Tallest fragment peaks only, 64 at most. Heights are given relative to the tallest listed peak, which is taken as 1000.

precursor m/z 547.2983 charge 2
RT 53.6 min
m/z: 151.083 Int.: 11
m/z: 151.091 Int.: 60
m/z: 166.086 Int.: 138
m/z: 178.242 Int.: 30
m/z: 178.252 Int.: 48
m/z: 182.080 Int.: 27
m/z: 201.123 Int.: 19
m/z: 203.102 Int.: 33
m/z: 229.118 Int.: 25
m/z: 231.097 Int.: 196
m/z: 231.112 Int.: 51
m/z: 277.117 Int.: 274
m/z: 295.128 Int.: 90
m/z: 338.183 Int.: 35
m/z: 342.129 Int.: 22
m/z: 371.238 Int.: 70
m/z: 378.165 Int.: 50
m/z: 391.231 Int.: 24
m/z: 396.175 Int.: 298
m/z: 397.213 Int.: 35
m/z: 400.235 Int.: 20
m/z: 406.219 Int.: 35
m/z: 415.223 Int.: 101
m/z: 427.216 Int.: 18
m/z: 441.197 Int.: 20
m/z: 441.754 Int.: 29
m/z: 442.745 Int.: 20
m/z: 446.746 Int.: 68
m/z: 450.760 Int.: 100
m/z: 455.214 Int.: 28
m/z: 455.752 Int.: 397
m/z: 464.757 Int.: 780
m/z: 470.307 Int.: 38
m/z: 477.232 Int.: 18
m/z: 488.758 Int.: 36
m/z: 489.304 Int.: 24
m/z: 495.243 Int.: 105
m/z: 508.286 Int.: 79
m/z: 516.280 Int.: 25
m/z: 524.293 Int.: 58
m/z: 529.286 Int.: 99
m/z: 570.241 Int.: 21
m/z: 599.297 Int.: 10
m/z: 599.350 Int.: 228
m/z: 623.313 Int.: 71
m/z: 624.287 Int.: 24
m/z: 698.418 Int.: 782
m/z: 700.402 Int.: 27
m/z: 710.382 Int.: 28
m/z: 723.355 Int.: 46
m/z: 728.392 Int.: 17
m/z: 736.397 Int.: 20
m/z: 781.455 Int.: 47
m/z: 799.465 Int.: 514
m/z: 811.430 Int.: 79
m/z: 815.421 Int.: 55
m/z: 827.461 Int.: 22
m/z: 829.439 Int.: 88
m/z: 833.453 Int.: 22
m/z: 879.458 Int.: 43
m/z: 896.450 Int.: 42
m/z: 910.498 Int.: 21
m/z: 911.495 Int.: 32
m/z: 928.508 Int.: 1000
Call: LTRVEVTEF - 99%
Modified residues: none | Molecular formula: C49H80N12O16 | Share of listed intensity explained: 77% | Cleavages seen: 7 of 8 | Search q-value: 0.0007 | Order not fixed by the main ion series: L1-T2
Fragment assignments: 166.086 -> y1, 201.123 -> VT internal, 203.102 -> TE-CO internal, 229.118 -> VE internal, 231.097 -> TE internal, 277.117 -> y2-H2O, 295.128 -> y2, 371.238 -> b3, 378.165 -> y3-H2O, 391.231 -> b7-H2O++, 396.175 -> y3, 400.235 -> b7++, 455.752 -> b8-H2O++, 464.757 -> b8++, 470.307 -> b4, 477.232 -> y4-H2O, 495.243 -> y4, 599.350 -> b5, 624.287 -> y5, 698.418 -> b6, 723.355 -> y6, 781.455 -> b7-H2O, 799.465 -> b7, 879.458 -> y7, 910.498 -> b8-H2O, 928.508 -> b8

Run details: Species: Homo sapiens. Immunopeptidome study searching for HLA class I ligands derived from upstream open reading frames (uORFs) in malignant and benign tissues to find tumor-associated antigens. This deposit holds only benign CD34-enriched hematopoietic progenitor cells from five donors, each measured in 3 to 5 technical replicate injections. Experimental condition: material: CD34-enriched hematopoietic progenitor cells from mobilized blood; clinical group: benign (no hematological malignancy); extract: HLA class I peptides (W6/32 immunoaffinity); method: nano-LC-MS/MS, Orbitrap Fusion Lumos, CID, positive. Measurement was carried out with no protease digestion. Fragmentation by CID.